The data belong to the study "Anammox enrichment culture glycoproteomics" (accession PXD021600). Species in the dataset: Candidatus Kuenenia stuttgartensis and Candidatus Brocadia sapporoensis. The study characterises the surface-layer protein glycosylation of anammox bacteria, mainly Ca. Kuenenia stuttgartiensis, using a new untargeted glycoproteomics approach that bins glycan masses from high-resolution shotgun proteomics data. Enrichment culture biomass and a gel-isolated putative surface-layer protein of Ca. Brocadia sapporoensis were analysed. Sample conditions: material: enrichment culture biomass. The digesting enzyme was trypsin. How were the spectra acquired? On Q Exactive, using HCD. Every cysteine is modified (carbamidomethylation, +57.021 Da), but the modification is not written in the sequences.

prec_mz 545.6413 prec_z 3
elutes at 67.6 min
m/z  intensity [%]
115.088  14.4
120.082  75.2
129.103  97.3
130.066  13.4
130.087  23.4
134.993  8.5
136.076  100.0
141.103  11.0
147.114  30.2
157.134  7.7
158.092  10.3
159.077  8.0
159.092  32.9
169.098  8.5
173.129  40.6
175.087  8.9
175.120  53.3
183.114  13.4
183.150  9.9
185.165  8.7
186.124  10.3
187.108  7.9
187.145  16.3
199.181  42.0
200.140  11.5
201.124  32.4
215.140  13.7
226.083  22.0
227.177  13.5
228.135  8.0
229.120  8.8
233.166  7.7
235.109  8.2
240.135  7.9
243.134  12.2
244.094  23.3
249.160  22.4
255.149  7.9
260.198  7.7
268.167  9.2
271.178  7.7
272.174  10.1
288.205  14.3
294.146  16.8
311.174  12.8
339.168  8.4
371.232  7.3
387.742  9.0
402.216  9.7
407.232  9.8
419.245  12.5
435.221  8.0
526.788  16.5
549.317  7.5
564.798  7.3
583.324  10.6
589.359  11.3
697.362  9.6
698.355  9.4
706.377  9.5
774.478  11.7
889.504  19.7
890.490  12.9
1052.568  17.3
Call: ENIIIYDGKLESLK
Reliability: 99%
Chemical formula: C74H123N17O24; Share of listed intensity explained: 36%; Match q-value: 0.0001; Protein: Translation initiation factor IF-2 (infB, Q1Q1G5); Position in protein: 684-697; Taxon: Kuenenia stuttgartiensis
Peak identities:
y1: 147.114
y2: 260.198
y5: 589.359
y7: 774.478
y7(2+): 387.742
y8: 889.504
y9: 1052.568
y9(2+): 526.788
b2: 244.094
y1-18: 129.103
y1-17: 130.087
b2-18: 226.083
b3-18: 339.168
internal-KLE: 371.232
imm. Y: 136.076